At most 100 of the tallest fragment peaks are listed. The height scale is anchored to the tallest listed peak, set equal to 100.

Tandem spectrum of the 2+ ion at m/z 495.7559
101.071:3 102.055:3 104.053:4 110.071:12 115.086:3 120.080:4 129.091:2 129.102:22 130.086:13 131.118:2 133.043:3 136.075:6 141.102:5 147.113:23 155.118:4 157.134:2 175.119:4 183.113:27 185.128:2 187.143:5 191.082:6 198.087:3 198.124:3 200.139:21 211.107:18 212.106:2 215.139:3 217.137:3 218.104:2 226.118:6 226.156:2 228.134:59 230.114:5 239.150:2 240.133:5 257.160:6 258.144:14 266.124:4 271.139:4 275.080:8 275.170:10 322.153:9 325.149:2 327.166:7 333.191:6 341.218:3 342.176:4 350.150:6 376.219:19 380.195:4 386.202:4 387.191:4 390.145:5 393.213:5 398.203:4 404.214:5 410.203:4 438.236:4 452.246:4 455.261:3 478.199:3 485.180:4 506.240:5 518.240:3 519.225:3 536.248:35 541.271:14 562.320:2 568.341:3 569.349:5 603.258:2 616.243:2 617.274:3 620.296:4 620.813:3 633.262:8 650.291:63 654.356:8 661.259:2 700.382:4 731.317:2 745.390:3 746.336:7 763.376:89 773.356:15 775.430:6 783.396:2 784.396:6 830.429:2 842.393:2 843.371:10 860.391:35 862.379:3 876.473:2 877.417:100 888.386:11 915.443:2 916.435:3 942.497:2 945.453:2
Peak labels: imm. Q at 101.071; y1-H2O at 129.102; y1-NH3 at 130.086; imm. C(cam) at 133.043; y1 at 147.113; a2 at 200.139; b2-NH3 at 211.107; b2 at 228.134; int. TQ at 230.114; y2-H2O at 257.160; y2-NH3 at 258.144; int. NC[+57.0215] at 275.080; y2 at 275.170; b3 at 341.218; int. NLN at 342.176; y3 at 376.219; int. C[+57.0215]TQ at 390.145; b4-NH3 at 438.236; b4 at 455.261; y4-H2O at 518.240; y4-NH3 at 519.225; y4 at 536.248; y5-NH3 at 633.262; y5 at 650.291; y6 at 763.376; y7-NH3 at 860.391; y7 at 877.417
Peptide matches:
  INLNC[+57.0215]TQK: near certain
Elemental formula: C40H71N13O14S | Error: +0.8 ppm | Share of listed intensity explained: 63% | Bonds covered: 7 of 7 | Measured neutral mass: 989.497 Da | Residues the ladder does not order: none

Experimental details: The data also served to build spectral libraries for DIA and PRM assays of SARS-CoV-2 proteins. Proteolysis: trypsin. Instrument | Orbitrap Fusion Lumos.